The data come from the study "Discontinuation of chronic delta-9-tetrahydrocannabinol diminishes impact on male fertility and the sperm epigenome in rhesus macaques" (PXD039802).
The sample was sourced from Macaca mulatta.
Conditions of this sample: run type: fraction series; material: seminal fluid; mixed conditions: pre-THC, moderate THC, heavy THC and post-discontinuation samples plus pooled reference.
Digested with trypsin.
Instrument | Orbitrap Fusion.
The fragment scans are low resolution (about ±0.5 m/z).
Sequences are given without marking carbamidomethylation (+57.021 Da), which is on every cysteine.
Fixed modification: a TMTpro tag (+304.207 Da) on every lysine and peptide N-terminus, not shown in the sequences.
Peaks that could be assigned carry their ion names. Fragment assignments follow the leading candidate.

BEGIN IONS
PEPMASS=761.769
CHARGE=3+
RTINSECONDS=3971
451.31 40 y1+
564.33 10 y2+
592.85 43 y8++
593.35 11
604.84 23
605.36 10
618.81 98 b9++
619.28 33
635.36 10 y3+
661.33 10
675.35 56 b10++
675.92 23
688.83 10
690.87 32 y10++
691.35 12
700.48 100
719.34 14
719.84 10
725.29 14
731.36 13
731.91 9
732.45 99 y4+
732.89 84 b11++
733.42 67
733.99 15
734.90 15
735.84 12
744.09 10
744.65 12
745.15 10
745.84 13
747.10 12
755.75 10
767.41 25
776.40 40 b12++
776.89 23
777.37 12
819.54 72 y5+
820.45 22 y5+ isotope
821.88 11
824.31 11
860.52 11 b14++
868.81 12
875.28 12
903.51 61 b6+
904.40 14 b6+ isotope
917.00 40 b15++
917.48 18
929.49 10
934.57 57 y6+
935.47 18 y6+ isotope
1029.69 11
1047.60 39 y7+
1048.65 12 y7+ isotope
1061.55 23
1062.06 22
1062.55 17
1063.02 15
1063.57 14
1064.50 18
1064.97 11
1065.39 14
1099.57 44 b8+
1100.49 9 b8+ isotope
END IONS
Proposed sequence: NGVAQEPVHLDSPAIK (confidence 99%)
Modified residues: only the fixed ones | Elemental formula: C89[13C]14H169N23[15N]4O30 | Monoisotopic mass: 2282.2880 Da | Explained intensity: 55% | Neutral mass: 2282.285 Da | Order not fixed by the main ion series: N1-E6, P7-V8